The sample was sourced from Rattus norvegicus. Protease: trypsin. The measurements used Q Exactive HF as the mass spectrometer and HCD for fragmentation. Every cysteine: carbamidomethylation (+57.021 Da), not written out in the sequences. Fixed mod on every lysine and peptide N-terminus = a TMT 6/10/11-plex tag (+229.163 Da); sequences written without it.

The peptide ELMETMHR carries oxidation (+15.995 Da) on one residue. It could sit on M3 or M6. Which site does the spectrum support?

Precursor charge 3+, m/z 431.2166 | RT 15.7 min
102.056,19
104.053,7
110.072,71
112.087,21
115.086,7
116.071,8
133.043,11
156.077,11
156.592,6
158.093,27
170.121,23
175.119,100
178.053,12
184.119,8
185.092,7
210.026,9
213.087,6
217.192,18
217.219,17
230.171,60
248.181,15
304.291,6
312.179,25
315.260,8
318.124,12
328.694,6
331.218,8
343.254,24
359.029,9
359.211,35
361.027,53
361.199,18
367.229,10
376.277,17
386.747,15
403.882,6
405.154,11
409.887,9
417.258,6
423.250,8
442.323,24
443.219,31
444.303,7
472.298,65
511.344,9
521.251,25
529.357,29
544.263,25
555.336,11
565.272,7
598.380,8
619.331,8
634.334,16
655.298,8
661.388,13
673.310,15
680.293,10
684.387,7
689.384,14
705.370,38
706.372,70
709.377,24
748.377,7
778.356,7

The peptide is ELM(ox)ETMHR; the site is M3. The ion evidence from y3 at 443.219, y4 at 544.263 and y5 at 673.310 matches a modified M3 and not a modification on M6.

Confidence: 99%
Annotation: 175.119 = y1, 110.072 = immonium H, 472.298 = b2, 230.171 = whole tag, 359.211 = b1, 443.219 = y3, 158.093 = y1-17, 312.179 = y2, 544.263 = y4, 112.087 = immonium R-17, 102.056 = immonium E, 673.310 = y5, 555.336 = b3-64, 619.331 = b3, 331.218 = a1, 655.298 = y5-18, 748.377 = b4, 104.053 = immonium M, 444.303 = a2, 156.592 = y2^2